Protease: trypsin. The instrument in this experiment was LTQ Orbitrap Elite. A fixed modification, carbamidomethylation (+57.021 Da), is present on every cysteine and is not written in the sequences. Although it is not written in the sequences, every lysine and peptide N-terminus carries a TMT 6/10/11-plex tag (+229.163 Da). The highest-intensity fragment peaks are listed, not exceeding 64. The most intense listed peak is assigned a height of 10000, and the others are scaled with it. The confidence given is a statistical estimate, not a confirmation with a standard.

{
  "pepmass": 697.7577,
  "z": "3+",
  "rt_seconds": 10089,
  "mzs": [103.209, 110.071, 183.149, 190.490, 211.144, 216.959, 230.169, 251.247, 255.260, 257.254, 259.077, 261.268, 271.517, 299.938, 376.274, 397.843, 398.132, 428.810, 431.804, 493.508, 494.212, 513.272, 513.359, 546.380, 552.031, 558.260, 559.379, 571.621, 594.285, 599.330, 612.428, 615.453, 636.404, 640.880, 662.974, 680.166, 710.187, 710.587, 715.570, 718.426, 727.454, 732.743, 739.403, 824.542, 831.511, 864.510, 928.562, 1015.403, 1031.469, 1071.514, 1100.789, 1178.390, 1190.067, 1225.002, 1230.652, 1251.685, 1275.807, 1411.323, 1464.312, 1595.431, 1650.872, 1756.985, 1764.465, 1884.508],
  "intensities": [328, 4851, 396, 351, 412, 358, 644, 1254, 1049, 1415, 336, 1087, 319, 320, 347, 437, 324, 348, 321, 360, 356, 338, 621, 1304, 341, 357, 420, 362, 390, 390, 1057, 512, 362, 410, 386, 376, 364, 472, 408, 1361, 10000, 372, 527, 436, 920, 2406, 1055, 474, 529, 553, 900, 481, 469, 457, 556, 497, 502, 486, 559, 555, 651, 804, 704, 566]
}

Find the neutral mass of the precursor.
Evaluating 3 × (m/z − 1.00728) gives 2090.251 Da.

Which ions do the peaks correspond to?
376.27 y1, 546.38 y3, 718.43 y5, 831.51 y6, 928.56 y7, 513.36 b3, 612.43 b4, 727.45 b5, 864.51 b6, 183.15 PL-CO internal, 211.14 PL internal, 110.07 imm H, 230.17 tag ion

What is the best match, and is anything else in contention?
IGLVDHIVSPLGDGLK
Match confidence: 0.99
Alternative assignments: none close

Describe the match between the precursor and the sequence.
Calculated m/z: 697.7575; error: +0.4 ppm.

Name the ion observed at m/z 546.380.
The peak at m/z 546.380 is the ion y3, which here means the last 3 residues (GLK), charge 1+.

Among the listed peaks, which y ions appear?
y1, y3, y5, y6 and y7.